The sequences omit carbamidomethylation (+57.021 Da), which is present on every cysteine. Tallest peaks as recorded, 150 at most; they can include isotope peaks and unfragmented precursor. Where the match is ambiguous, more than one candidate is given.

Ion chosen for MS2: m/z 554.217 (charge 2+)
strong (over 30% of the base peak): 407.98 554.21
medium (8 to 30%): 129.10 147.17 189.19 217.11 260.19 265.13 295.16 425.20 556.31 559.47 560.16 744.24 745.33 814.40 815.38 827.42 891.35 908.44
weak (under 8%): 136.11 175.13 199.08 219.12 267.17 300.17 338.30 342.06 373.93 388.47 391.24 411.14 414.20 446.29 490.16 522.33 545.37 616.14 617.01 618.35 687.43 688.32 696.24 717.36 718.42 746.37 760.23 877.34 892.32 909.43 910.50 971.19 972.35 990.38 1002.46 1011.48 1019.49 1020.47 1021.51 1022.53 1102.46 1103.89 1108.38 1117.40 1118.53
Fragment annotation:
m/z 744.24: y6
m/z 891.35: y7
m/z 556.31: y4
m/z 189.19: a2
m/z 217.11: b2
m/z 425.20: y3
m/z 745.33: y6 13C
m/z 545.37: precursor-H2O^2
m/z 892.32: y7 13C
m/z 136.11: imm(Y)
m/z 446.29: y7^2
m/z 175.13: y1
m/z 199.08: b2-H2O
m/z 687.43: y5
m/z 688.32: y5 13C
m/z 338.30: y2
m/z 1020.47: y8
m/z 1002.46: y8-H2O
Candidate: SEM(ox)GMMSYR
Estimated confidence: 0.95
Other contenders: SEMGM(ox)MSYR - 0.05
Modifications: oxidation on M3 | Molecular formula: C43H70N12O16S3 | Theoretical neutral mass: 1106.4195 Da | Precursor neutral mass: 1106.419 Da | Order not fixed by the main ion series: none

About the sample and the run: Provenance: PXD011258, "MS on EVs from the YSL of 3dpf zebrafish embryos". Source species: Danio rerio. Experimental condition: material: extracellular vesicles. Enzyme: trypsin. The instrument was LTQ Orbitrap, and the fragmentation method was HCD. Expect fragment mass errors of up to 0.5 m/z.